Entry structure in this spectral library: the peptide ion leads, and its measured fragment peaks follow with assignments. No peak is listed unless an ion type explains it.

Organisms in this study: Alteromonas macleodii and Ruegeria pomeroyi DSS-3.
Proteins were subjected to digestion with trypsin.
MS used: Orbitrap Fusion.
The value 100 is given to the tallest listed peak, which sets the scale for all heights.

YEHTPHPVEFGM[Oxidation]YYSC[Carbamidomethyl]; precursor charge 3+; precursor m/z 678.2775
179.048 <100> y1
248.070 <13> y2-18
265.118 <9> a2
266.080 <87> y2
293.112 <2> b2
326.170 <7> int. PVE
352.130 <5> int. FGM[Oxidation]
411.132 <5> y3-18
412.160 <4> b3-18
429.144 <4> y3
430.173 <10> b3
473.229 <7> int. HTPH
481.230 <4> b8^2
531.214 <12> b4
545.752 <7> b9^2
619.285 <4> b10^2
638.791 <5> b11-18^2
639.293 <5> b11-18^2 13C
647.795 <35> b11^2
712.304 <7> b12-18^2
721.314 <28> b12^2
747.316 <7> b6-18
765.329 <20> b6
802.848 <2> b13^2
1090.493 <6> b9
1441.611 <4> b12
Probability: 0.99

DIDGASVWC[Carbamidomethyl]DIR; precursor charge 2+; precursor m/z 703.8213
158.091 <4> y1-17
159.077 <3> int. AS
159.091 <7> imm. W
173.056 <8> int. DG
175.119 <30> y1
201.123 <100> a2
216.098 <2> int. GAS
229.118 <23> b2
244.092 <11> int. DGA
288.203 <45> y2
331.124 <2> int. DGAS
344.145 <6> b3
386.205 <2> y3-17
401.167 <6> b4
403.232 <3> y3
462.145 <2> int. WC[Carbamidomethyl]D
541.224 <2> b6-18
563.259 <8> y4
749.340 <39> y5
848.409 <14> y6
935.437 <43> y7
1006.474 <7> y8
1007.485 <7> y8 13C
1063.494 <23> y9
1178.522 <29> y10
Probability: 0.99

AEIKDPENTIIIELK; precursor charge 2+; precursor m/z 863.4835
173.092 <14> a2
199.107 <8> int. PE-28
199.180 <4> int. II-28
201.087 <56> b2
215.139 <5> int. TI
227.102 <6> int. PE
227.174 <4> int. II
242.186 <42> y2-18
243.133 <8> int. EI
244.129 <13> int. KD
260.196 <31> y2
286.176 <4> a3
314.170 <15> b3
329.183 <2> int. NTI
341.146 <8> int. PEN
356.217 <8> int. IIE
357.212 <26> int. IKD
371.228 <21> y3-18
389.239 <18> y3
442.194 <10> int. PENT
442.266 <9> b4
469.303 <3> int. IIIE
486.255 <3> int. EIKD
490.737 <6> b9-18^2
499.743 <9> b9^2
502.323 <25> y4
539.283 <13> b5-18
547.279 <8> b10-18^2
555.276 <14> int. PENTI
557.292 <63> b5
585.342 <8> y10^2
612.827 <6> b11^2
615.406 <20> y5
668.362 <14> int. PENTII
706.901 <22> y12^2
728.489 <7> y6
763.447 <13> y13^2
765.371 <3> b7-18
766.363 <4> b7-17
783.384 <11> b7
829.542 <5> y7
854.972 <2> prec-17^2
943.579 <8> y8
980.470 <5> b9-18
998.476 <13> b9
1072.623 <4> y9
1094.543 <3> b10-17
1111.561 <14> b10
1151.674 <4> y10-18
1152.659 <3> y10-17
1169.675 <100> y10
1207.624 <3> b11-17
1224.641 <11> b11
1266.688 <6> y11-18
1267.683 <6> y11-17
1284.703 <51> y11
1337.738 <4> b12
1412.795 <14> y12
1466.775 <5> b13
Probability: 0.99

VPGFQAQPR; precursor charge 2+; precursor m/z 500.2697
155.081 <31> int. PG
158.092 <4> y1-17
169.133 <13> a2
175.119 <16> y1
177.102 <4> int. GF-28
197.128 <8> b2
200.103 <2> int. QA
205.097 <3> int. GF
226.155 <2> a3
254.148 <5> b3
255.145 <11> y2-17
272.171 <20> y2
276.132 <2> int. FQ
302.149 <13> int. PGF
328.161 <2> int. QAQ
333.155 <4> int. GFQ
365.188 <3> y6-17^2
373.699 <2> y6^2
382.218 <3> y3-18
400.230 <10> y3
402.213 <1> y7^2
404.192 <2> int. GFQA
430.208 <9> int. PGFQ
442.224 <5> y8-17^2
450.737 <97> y8^2
471.267 <33> y4
582.299 <7> b6-18
599.324 <39> y5
746.393 <28> y6
803.413 <100> y7
900.468 <22> y8
Probability: 0.99